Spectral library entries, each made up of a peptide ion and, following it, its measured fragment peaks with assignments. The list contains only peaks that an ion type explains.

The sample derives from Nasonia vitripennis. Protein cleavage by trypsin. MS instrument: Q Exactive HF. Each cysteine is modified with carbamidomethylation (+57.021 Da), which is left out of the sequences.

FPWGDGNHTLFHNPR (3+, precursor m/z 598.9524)
159.092 ... 37 imm W
175.119 ... 61 y1
217.133 ... 50 a2
245.129 ... 25 b2
272.170 ... 38 y2
386.213 ... 29 y3
523.273 ... 43 y4
549.929 ... 51 y14³⁺
596.802 ... 26 y10²⁺
670.342 ... 63 y5
673.819 ... 20 y12-H2O²⁺
674.316 ... 31 y12-NH3²⁺
682.824 ... 75 y12²⁺
766.856 ... 28 y13-H2O²⁺
767.353 ... 53 y13-NH3²⁺
775.862 ... 100 y13²⁺
783.426 ... 59 y6
824.392 ... 34 y14²⁺
884.473 ... 40 y7
Estimated confidence: almost certain, 99%